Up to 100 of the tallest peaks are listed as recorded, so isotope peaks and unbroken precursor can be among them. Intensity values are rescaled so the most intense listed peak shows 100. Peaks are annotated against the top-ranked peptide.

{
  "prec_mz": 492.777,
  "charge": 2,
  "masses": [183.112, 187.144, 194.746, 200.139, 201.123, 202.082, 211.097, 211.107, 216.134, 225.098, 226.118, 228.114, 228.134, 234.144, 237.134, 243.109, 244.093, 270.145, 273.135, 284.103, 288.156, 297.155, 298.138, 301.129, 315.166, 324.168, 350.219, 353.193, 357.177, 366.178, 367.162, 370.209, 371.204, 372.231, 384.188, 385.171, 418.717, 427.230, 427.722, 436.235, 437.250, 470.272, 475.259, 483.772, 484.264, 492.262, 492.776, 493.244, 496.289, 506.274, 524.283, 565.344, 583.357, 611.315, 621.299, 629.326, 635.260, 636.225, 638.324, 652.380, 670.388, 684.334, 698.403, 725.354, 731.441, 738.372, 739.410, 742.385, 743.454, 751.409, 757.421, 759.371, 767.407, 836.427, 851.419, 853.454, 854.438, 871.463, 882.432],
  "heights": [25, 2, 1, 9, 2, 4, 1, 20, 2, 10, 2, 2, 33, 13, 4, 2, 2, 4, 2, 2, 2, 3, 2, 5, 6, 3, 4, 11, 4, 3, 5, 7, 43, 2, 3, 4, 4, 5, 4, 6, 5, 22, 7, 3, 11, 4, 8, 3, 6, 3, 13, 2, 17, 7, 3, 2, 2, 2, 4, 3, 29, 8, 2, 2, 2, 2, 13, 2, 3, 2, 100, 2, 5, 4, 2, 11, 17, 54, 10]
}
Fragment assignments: 234.144 -> y2; 371.204 -> y3; 470.272 -> y4; 583.357 -> y5; 670.388 -> y6; 757.421 -> y7; 871.463 -> y8; 436.235 -> y8++; 228.134 -> b2; 315.166 -> b3; 751.409 -> b7; 216.134 -> y2-H2O; 353.193 -> y3-H2O; 565.344 -> y5-H2O; 652.380 -> y6-H2O; 739.410 -> y7-H2O; 370.209 -> y7-H2O++; 853.454 -> y8-H2O; 854.438 -> y8-NH3; 427.230 -> y8-H2O++; 427.722 -> y8-NH3++; 211.107 -> b2-NH3; 297.155 -> b3-H2O; 298.138 -> b3-NH3; 384.188 -> b4-H2O; 385.171 -> b4-NH3; 200.139 -> a2; 483.772 -> parent-H2O++; 484.264 -> parent-NH3++; 492.776 -> parent++; 183.112 -> internal SL-H2O; 201.123 -> internal SL; 202.082 -> internal NS; 225.098 -> internal HS; 237.134 -> internal VH; 270.145 -> internal SSL-H2O; 288.156 -> internal SSL; 324.168 -> internal VHS; 350.219 -> internal LVH; 437.250 -> internal SLVH
Proposed peptide: LNSSLVHSK (0.99)
Modified residues: none | Theoretical neutral mass: 983.5400 Da | Intensity explained: 79% | Protein: Methionine--tRNA ligase, cytoplasmic (MES1, P00958) | Residues: 134-142 | Organism: Saccharomyces cerevisiae | Order not shown by the fragments: S8-K9

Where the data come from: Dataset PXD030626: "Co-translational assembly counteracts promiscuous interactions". The sample was obtained from Saccharomyces cerevisiae. Strep-Tactin affinity pull-down eluates reduced (TCEP), alkylated (IAA), S-trap tryptic digestion, OASIS desalting; nano-LC C18 (50 cm) 90 min gradient, data-dependent HCD on Orbitrap Fusion Lumos. Sample conditions: material: affinity pull-down eluate. Digested with trypsin. Instrument | Orbitrap Fusion Lumos. Where isotope peaks gave a fragment's charge, it was converted to its singly charged m/z.